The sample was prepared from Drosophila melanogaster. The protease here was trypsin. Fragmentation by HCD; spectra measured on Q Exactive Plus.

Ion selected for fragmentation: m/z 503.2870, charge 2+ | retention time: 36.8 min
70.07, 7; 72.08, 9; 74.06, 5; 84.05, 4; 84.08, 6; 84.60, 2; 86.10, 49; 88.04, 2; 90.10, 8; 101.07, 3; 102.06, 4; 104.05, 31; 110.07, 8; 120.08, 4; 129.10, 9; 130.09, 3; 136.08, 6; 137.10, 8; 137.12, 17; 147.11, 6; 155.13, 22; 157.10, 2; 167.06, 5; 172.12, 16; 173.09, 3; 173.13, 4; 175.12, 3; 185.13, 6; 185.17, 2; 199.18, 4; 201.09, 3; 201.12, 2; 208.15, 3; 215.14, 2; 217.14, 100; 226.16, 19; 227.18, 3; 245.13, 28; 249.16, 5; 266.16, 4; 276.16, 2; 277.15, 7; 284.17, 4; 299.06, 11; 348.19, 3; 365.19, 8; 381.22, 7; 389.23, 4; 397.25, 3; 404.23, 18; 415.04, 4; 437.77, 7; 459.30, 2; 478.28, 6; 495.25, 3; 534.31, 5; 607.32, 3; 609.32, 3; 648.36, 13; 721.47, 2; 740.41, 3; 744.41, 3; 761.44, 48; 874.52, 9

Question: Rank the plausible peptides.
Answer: MIINHIEK[Label:13C(6)15N(2)]
Est. probability: 99%

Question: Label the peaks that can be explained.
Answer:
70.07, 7 none; 72.08, 9 none; 74.06, 5 none; 84.05, 4 imm. E-18; 84.08, 6 none; 84.60, 2 none; 86.10, 49 imm. L/I; 88.04, 2 none; 90.10, 8 none; 101.07, 3 none; 102.06, 4 imm. E; 104.05, 31 imm. M; 110.07, 8 imm. H; 120.08, 4 none; 129.10, 9 none; 130.09, 3 none; 136.08, 6 none; 137.10, 8 none; 137.12, 17 y(1)-18; 147.11, 6 none; 155.13, 22 y(1); 157.10, 2 none; 167.06, 5 none; 172.12, 16 none; 173.09, 3 none; 173.13, 4 none; 175.12, 3 none; 185.13, 6 none; 185.17, 2 none; 199.18, 4 II-28 internal; 201.09, 3 none; 201.12, 2 none; 208.15, 3 none; 215.14, 2 none; 217.14, 100 a(2); 226.16, 19 none; 227.18, 3 II internal; 245.13, 28 b(2); 249.16, 5 none; 266.16, 4 y(2)-18; 276.16, 2 none; 277.15, 7 none; 284.17, 4 y(2); 299.06, 11 none; 348.19, 3 none; 365.19, 8 INH internal; 381.22, 7 y(6)^2+; 389.23, 4 none; 397.25, 3 y(3); 404.23, 18 none; 415.04, 4 none; 437.77, 7 y(7)^2+; 459.30, 2 none; 478.28, 6 IINH internal; 495.25, 3 none; 534.31, 5 y(4); 607.32, 3 none; 609.32, 3 b(5); 648.36, 13 y(5); 721.47, 2 none; 740.41, 3 none; 744.41, 3 y(6)-17; 761.44, 48 y(6); 874.52, 9 y(7)

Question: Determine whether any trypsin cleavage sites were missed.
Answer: No.

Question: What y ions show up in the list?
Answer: y1, y2, y3, y4, y5, y6 and y7.

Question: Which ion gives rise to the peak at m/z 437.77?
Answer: Assignment for m/z 437.77: y(7)^2+, i.e. the last 7 residues (IINHIEK), charge 2+.